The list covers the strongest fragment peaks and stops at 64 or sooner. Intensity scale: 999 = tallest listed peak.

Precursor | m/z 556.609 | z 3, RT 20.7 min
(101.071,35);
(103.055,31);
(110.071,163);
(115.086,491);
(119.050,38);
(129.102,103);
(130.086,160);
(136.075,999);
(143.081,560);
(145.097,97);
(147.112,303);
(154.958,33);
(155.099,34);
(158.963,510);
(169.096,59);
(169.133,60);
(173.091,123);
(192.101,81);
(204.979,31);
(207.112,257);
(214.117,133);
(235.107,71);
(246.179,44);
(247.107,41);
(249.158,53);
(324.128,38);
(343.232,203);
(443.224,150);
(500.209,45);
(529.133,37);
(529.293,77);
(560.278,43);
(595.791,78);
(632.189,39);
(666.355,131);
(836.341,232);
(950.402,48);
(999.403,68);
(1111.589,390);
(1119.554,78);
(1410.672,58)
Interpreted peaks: [(110.071, "imm. H"), (115.086, "a(2)"), (129.102, "y(1)-H2O"), (130.086, "y(1)-NH3"), (136.075, "imm. Y"), (143.081, "b(2)"), (145.097, "internal-TA-CO"), (147.112, "y(1)"), (173.091, "internal-TA"), (207.112, "internal-AY-CO"), (214.117, "b(3)"), (235.107, "internal-AY"), (246.179, "y(2)"), (324.128, "internal-HGE"), (343.232, "y(3)"), (529.293, "y(5)"), (560.278, "y(11)^2"), (595.791, "y(12)^2"), (666.355, "y(6)"), (1119.554, "y(11)")]
Peptide matches:
1) AAAYTAGTGTHHGEPVK (prob. 0.99)
Chemical formula: C72H110N22O24
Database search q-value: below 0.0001
Observed mass: 1666.805 Da
Order taken from the database: Y4-T5, G7-H11, G13-E14

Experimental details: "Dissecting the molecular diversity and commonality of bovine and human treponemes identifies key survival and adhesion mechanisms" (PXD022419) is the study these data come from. Conditions of this sample: material: cell pellet. enzyme=trypsin. MS used: Q Exactive.